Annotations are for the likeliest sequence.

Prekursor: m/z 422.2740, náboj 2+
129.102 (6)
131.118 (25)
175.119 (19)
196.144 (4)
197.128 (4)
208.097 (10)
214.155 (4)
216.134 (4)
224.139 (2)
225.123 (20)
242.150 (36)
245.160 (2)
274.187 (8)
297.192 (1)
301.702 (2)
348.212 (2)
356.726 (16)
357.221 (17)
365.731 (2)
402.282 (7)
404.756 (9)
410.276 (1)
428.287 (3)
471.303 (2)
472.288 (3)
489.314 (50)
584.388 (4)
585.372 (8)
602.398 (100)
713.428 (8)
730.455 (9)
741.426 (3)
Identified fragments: 175.119 = y1, 214.155 = a2, 216.134 = internal SK, 224.139 = b2-H2O, 225.123 = b2-NH3, 242.150 = b2, 245.160 = y4²⁺, 274.187 = y2, 301.702 = y5²⁺, 356.726 = y6-H2O²⁺, 357.221 = y6-NH3²⁺, 365.731 = y6²⁺, 402.282 = y3, 428.287 = internal ISKV, 471.303 = y4-H2O, 472.288 = y4-NH3, 489.314 = y4, 584.388 = y5-H2O, 585.372 = y5-NH3, 602.398 = y5, 713.428 = y6-NH3, 730.455 = y6
Leading candidate: LQISKVR
Probability: 0.99
PTMs: none
Calculated mass: 842.5338 Da
From protein: V-set and transmembrane domain-containing protein 2A (VSTM2A, Q8TAG5)
Position in protein: 112-118
Neutral mass: 842.533 Da

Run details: The sample material stems from Homo sapiens. enzyme=trypsin. Which fragmentation method? HCD.